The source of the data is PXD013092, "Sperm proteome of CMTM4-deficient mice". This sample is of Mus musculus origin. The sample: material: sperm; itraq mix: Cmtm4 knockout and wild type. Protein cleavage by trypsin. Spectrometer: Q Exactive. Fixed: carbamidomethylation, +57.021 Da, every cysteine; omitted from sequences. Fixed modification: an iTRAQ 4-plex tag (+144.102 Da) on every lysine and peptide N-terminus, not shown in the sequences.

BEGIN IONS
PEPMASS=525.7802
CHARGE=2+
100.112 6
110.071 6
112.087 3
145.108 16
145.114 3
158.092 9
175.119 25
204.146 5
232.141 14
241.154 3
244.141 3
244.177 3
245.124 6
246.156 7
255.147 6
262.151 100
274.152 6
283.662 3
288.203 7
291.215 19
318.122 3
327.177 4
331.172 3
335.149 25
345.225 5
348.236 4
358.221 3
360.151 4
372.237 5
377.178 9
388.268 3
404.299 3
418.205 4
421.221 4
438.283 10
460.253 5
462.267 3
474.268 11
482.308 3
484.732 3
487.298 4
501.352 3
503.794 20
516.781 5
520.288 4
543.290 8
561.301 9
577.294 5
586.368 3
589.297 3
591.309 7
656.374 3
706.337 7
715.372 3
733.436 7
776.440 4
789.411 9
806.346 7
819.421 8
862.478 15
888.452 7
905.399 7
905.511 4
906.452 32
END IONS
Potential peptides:
1) SLESIN[+0.9840]SR: 99%
Elemental formula: C40[13C]3H75N12[15N]O17
Calculated monoisotopic mass: 1049.5475 Da
Error: -1.6 ppm
Explained intensity: 48%
Bond coverage: 7 of 7
Protein match: Large ribosomal subunit protein eL30 (Rpl30, P62889)
Taxon: Mus musculus
Measured neutral mass: 1049.546 Da
Peak annotations:
- imm R-17, 112.087
- tag ion, 145.108
- y1-17, 158.092
- y1, 175.119
- a1, 204.146
- b1, 232.141
- y2-18, 244.141
- y2-17, 245.124
- y2, 262.151
- b2, 345.225
- y3-17, 360.151
- y3, 377.178
- b3, 474.268
- prec-18(2+), 516.781
- b4-18, 543.290
- b4, 561.301
- y5, 577.294
- b5-18, 656.374
- y6, 706.337
- b6, 789.411
- y7, 819.421